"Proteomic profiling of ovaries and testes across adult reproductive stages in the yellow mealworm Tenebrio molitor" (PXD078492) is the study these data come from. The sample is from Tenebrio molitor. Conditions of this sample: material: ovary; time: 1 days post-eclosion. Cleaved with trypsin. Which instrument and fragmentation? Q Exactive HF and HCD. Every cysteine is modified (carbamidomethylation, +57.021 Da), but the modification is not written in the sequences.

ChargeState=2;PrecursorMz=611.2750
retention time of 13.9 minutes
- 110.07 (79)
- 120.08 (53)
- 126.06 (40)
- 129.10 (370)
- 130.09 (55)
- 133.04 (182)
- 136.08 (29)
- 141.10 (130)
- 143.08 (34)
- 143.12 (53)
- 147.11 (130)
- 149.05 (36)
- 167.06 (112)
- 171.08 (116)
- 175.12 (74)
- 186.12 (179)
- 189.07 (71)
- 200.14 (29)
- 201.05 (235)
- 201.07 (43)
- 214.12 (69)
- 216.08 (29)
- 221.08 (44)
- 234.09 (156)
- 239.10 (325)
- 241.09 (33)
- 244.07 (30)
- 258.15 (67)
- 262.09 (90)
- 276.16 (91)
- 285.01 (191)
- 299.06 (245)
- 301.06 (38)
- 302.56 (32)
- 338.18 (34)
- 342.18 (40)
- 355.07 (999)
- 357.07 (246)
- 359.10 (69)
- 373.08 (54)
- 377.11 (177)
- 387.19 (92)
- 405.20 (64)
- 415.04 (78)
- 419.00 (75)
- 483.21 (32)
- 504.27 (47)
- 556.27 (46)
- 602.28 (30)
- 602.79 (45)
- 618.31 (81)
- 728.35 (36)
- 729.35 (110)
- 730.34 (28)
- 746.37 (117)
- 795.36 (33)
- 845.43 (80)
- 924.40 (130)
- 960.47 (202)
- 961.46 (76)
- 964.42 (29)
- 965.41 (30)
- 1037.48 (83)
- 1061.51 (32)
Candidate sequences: {"CTDVQNVEEK": "99%"}
Modified residues: only the fixed ones
Formula: C48H80N14O21S
Calculated monoisotopic mass: 1220.5343 Da
Precursor error: +0.9 ppm
Share of listed intensity explained: 33%
Bonds covered: 9 of 9
From protein: Uncharacterized protein (GEV33_008038, A0A8J6HI37)
Precursor neutral mass: 1220.535 Da
What each peak is: 147.11 y1+, 276.16 y2+, 405.20 y3+, 504.27 y4+, 618.31 y5+, 746.37 y6+, 845.43 y7+, 960.47 y8+, 1061.51 y9+, 262.09 b2+, 377.11 b3+, 129.10 y1-H2O+, 130.09 y1-NH3+, 258.15 y2-H2O+, 387.19 y3-H2O+, 728.35 y6-H2O+, 244.07 b2-H2O+, 359.10 b3-H2O+, 133.04 a1+, 234.09 a2+, 342.18 int(VQN)